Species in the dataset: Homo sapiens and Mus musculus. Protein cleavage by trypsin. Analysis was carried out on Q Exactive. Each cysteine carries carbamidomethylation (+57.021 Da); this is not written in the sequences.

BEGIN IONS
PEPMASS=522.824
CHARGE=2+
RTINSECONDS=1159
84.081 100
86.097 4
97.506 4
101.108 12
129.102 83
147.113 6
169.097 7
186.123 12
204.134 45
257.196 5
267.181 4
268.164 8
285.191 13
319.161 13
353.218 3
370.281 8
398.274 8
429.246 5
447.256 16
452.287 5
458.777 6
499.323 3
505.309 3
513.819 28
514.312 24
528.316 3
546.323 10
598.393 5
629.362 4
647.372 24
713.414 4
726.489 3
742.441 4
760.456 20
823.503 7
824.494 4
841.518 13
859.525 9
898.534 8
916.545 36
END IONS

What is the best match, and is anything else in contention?
KGVITVKDGK, probability 0.99

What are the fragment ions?
imm. K-17 84.081; y1-18 129.102; y2 204.134; y9 916.545; precursor-18^2 513.819; precursor-17^2 514.312; y6 647.372; y7 760.456; y4 447.256; y3 319.161; b3 285.191; b8 841.518; b2 186.123; a1 101.108; y5 546.323; y8 859.525; b4 398.274; b3-17 268.164; a4 370.281; b9 898.534; b2-17 169.097; b8-18 823.503; y1 147.113; y9^2 458.777; b6 598.393; a3 257.196; y4-18 429.246; b3-18 267.181; y6-18 629.362; y7-18 742.441; b8-17 824.494; imm. L/I 86.097; b5 499.323; y5-18 528.316; b7 726.489

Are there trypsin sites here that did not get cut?
2 altogether: after K1 and K7.

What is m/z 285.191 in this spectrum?
It is b3 at m/z 285.191: the first 3 residues (KGV), charge 1+.

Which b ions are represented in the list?
b2, b3, b4, b5, b6, b7, b8 and b9.

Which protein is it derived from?
60 kDa heat shock protein, mitochondrial (HSPD1, P10809, Homo sapiens), residues 196 to 205; the same sequence is also encoded elsewhere (other genes: 1).